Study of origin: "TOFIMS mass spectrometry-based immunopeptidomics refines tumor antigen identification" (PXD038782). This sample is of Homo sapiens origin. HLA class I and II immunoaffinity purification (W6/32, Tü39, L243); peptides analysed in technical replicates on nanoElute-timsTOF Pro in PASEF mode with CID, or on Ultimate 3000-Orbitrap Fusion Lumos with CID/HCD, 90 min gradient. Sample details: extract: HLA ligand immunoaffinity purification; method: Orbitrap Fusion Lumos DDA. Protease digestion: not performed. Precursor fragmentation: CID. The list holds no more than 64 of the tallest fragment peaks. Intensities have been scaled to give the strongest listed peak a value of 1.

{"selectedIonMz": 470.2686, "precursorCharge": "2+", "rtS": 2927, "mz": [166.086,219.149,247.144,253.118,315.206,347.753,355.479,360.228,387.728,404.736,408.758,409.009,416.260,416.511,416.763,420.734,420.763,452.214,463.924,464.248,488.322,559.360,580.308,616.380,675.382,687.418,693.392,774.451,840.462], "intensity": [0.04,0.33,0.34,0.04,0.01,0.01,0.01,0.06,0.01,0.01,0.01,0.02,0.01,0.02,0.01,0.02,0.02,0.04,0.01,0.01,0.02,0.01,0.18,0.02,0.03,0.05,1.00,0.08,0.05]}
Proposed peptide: VFKLAQAY (prob. 80%) / VFLKAQAY (prob. 15%)
These differ by one swap of neighbours.
Precursor neutral mass: 938.523 Da
Labelled peaks (top candidate):
  253.118 y2
  452.214 y4
  693.392 y6
  840.462 y7
  420.734 y7^2+
  247.144 b2
  488.322 b4
  559.360 b5
  687.418 b6
  219.149 a2